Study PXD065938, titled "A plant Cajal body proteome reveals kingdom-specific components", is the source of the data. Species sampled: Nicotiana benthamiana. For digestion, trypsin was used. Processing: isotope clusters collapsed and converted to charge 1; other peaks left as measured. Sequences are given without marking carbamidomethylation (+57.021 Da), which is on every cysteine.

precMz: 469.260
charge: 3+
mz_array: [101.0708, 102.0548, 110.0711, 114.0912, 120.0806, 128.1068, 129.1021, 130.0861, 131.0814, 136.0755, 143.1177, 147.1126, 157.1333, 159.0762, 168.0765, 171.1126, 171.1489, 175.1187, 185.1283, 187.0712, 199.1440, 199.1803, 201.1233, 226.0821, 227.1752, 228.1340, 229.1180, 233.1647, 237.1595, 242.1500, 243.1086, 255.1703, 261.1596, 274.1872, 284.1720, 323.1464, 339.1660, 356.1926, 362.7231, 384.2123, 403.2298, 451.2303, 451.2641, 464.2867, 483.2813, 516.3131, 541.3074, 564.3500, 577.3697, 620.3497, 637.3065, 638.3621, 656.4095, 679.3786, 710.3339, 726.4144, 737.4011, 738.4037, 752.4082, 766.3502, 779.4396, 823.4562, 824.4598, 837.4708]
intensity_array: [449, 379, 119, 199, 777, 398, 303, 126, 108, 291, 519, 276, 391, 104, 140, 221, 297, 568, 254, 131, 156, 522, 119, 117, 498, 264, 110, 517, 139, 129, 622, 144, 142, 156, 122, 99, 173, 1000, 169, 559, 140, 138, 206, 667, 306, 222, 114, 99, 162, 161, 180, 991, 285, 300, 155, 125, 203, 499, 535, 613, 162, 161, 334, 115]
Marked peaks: 147.1126 y1 +K | 284.1720 y2 +H | 541.3074 y5 +ASV | 638.3621 y6 +P | 255.1703 b2 +(+42.01)-IV | 384.2123 b3 +E | 483.2813 b4 +V | 129.1021 y1-H2O | 130.0861 y1-NH3 | 620.3497 y6-H2O | 237.1595 b2-H2O | 128.1068 a1 | 227.1752 a2 | 102.0548 immonium E | 110.0711 immonium H
Proposed peptide: (+42.01)-IVEVVGEPASVHK
How sure: very likely, 85%
PTMs: acetylation on the N-terminus; Formula: C63H104N16O20; Theoretical neutral mass: 1404.7613 Da; Explained intensity: 25%; Cleavages seen: 7 of 12; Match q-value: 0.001; Precursor neutral mass: 1404.758 Da